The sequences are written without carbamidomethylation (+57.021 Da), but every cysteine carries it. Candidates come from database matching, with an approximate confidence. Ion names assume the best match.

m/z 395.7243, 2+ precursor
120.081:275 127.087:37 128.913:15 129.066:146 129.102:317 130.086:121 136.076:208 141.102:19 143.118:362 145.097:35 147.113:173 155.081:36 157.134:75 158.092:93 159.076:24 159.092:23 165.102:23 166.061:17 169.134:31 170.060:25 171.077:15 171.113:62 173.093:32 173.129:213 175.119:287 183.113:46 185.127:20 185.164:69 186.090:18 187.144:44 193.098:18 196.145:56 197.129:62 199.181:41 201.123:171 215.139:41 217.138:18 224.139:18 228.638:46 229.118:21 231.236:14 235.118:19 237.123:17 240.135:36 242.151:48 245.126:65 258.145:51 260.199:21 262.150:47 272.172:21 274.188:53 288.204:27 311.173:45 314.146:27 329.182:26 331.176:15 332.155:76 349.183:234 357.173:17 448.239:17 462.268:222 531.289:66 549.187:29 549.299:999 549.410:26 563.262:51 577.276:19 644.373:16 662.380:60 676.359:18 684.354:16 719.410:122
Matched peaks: 129.066: b2 | 143.118: internal GI-CO | 158.092: y1-NH3 | 171.113: internal GI | 173.129: internal IS-CO | 175.119: y1 | 183.113: internal IS-H2O | 201.123: internal IS | 224.139: b3-H2O | 240.135: internal GIS-H2O | 242.151: b3 | 245.126: y2-NH3 | 258.145: internal GIS | 262.150: y2 | 311.173: b4-H2O | 329.182: b4 | 331.176: y3-H2O | 332.155: y3-NH3 | 349.183: y3 | 462.268: y4 | 531.289: y5-H2O | 549.299: y5 | 644.373: y6-H2O | 662.380: y6 | 719.410: y7
Peptide: AGISLSSR - 0.98
Modified residues: none
Elemental formula: C32H59N11O12
Calculated mass: 789.4345 Da
Precursor mass error: -0.5 ppm
Explained intensity: 60%
Bond coverage: 7 of 7
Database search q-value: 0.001
Order not fixed by the main ion series: none

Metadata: Proteolysis: trypsin. Run on Q Exactive HF, fragmented with HCD.